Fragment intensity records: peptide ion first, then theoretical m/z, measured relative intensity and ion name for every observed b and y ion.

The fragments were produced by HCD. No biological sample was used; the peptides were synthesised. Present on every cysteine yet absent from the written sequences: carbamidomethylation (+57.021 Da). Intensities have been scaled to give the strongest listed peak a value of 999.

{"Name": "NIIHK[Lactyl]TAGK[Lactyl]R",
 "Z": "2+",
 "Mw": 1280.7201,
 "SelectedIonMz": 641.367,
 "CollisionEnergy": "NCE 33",
 "mz": [175.119, 228.134, 341.218, 432.257, 471.262, 478.277, 503.294, 527.804, 584.346, 604.341, 804.457, 941.516, 1054.600],
 "intensity": [128, 545, 89, 78, 623, 93, 86, 474, 107, 436, 666, 999, 433],
 "assignment": ["y1", "b2", "b3", "y3", "y7^2", "b4", "y4", "y8^2", "y9^2", "y5", "y6", "y7", "y8"]}

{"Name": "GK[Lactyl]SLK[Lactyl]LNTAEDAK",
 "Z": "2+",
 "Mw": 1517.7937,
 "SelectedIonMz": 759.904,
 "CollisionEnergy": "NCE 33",
 "mz": [147.113, 218.150, 258.145, 333.177, 345.177, 458.261, 462.219, 533.257, 587.819, 634.304, 658.377, 748.347, 861.431, 1061.547, 1174.631, 1261.663],
 "intensity": [255, 283, 885, 140, 643, 158, 162, 249, 64, 269, 53, 679, 999, 781, 496, 967],
 "assignment": ["y1", "y2", "b2", "y3", "b3", "b4", "y4", "y5", "y10^2", "y6", "b5", "y7", "y8", "y9", "y10", "y11"]}

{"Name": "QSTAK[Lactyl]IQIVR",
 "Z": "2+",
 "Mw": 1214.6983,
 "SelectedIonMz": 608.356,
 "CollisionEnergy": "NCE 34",
 "mz": [175.119, 216.098, 274.187, 317.146, 387.271, 388.183, 414.769, 450.287, 515.330, 588.299, 628.414, 701.383, 828.530, 899.567, 1000.615, 1087.647],
 "intensity": [338, 133, 175, 33, 229, 94, 47, 19, 679, 9, 999, 11, 673, 488, 633, 245],
 "assignment": ["y1", "b2", "y2", "b3", "y3", "b4", "y6^2", "y7^2", "y4", "b5", "y5", "b6", "y6", "y7", "y8", "y9"]}

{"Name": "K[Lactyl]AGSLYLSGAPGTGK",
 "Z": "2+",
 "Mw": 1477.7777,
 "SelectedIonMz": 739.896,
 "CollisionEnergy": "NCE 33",
 "mz": [147.113, 204.134, 272.160, 329.182, 532.293, 604.320, 674.347, 1150.610, 1207.632, 1332.679],
 "intensity": [373, 288, 494, 59, 56, 552, 59, 999, 514, 149],
 "assignment": ["y1", "y2", "b2", "b3", "y11^2", "y13^2", "y8", "y12", "y13", "b14"]}

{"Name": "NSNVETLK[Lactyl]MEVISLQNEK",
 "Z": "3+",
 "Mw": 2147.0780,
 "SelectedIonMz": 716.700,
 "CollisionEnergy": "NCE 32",
 "mz": [147.113, 202.082, 276.155, 316.125, 390.198, 415.194, 416.232, 479.746, 518.257, 544.236, 631.341, 645.284, 659.321, 718.373, 752.408, 758.368, 759.379, 831.457, 930.525, 958.484, 1059.568, 1089.525, 1190.609, 1218.567, 1390.725],
 "intensity": [130, 329, 116, 172, 429, 225, 103, 218, 155, 77, 249, 36, 33, 999, 28, 130, 43, 467, 189, 109, 282, 33, 171, 31, 35],
 "assignment": ["y1", "b2", "y2", "b3", "y3", "b4", "y7^2", "b8^2", "y4", "b5", "y5", "b6", "b11^2", "y6", "y12^2", "b7", "b13^2", "y7", "y8", "b8", "y9", "b9", "y10", "b10", "y11"]}

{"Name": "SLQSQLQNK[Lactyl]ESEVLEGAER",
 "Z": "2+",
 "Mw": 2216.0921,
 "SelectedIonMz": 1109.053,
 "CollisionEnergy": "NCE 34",
 "mz": [175.119, 201.123, 329.182, 416.214, 432.220, 544.273, 561.263, 674.347, 773.415, 902.458, 989.490, 1118.532, 1318.649, 1432.691, 1560.750, 1673.834],
 "intensity": [706, 363, 796, 290, 983, 150, 396, 942, 404, 347, 942, 999, 680, 522, 699, 671],
 "assignment": ["y1", "b2", "b3", "b4", "y4", "b5", "y5", "y6", "y7", "y8", "y9", "y10", "y11", "y12", "y13", "y14"]}

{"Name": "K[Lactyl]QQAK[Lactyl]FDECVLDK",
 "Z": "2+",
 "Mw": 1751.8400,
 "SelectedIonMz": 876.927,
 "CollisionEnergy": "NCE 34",
 "mz": [147.113, 262.140, 329.182, 375.224, 457.241, 474.292, 528.278, 728.394, 990.489],
 "intensity": [344, 344, 999, 323, 449, 115, 198, 97, 82],
 "assignment": ["y1", "y2", "b2", "y3", "b3", "y4", "b4", "b5", "b7"]}

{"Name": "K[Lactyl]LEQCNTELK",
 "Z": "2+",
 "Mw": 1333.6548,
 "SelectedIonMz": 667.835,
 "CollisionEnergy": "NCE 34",
 "mz": [147.113, 260.197, 314.207, 389.239, 443.250, 490.287, 571.309, 604.330],
 "intensity": [655, 659, 999, 223, 770, 344, 95, 435],
 "assignment": ["y1", "y2", "b2", "y3", "b3", "y4", "b4", "y5"]}

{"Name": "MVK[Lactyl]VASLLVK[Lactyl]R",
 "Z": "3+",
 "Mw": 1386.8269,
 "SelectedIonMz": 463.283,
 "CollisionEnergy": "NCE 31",
 "mz": [175.119, 188.121, 231.116, 237.655, 294.197, 375.235, 394.255, 431.232, 474.303, 530.301, 587.388, 601.338, 688.370, 700.472, 787.504, 801.454, 858.541, 914.538],
 "intensity": [312, 37, 36, 152, 157, 450, 33, 409, 999, 143, 798, 83, 79, 99, 39, 40, 29, 20],
 "assignment": ["y1", "y2^2", "b2", "y3^2", "y4^2", "y2", "y6^2", "b3", "y3", "b4", "y4", "b5", "b6", "y5", "y6", "b7", "y7", "b8"]}

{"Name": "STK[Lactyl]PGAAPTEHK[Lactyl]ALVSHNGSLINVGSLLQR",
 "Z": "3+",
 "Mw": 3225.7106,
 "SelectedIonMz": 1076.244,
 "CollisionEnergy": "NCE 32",
 "mz": [175.119, 303.178, 389.203, 416.262, 442.230, 486.256, 529.346, 543.277, 614.314, 616.378, 673.399, 685.352, 754.421, 772.468, 797.937, 860.449, 886.510, 939.531, 986.000, 999.595, 1012.495, 1108.119, 1112.679, 1149.553, 1171.111, 1199.711, 1223.164, 1256.732, 1271.690, 1277.667, 1307.209, 1342.728, 1349.670, 1370.775, 1371.238, 1419.765, 1526.807, 1533.791, 1594.866, 1632.859, 1807.018],
 "intensity": [276, 29, 262, 41, 54, 44, 4, 20, 30, 25, 89, 90, 17, 22, 48, 12, 79, 10, 56, 56, 24, 50, 55, 22, 63, 25, 48, 128, 360, 22, 14, 24, 17, 95, 98, 999, 18, 13, 46, 21, 7],
 "assignment": ["y1", "y2", "b3", "y3", "b9^2", "b4", "y4", "b5", "b6", "y5", "y6", "b7", "y14^2", "y7", "y15^2", "b16^2", "y8", "y18^2", "b18^2", "y9", "b10", "y20^2", "y10", "b11", "b22^2", "y11", "y22^2", "y12", "y23^2", "b24^2", "y24^2", "y25^2", "b12", "y13", "y26^2", "y27^2", "b29^2", "b14", "y15", "b15", "y17"]}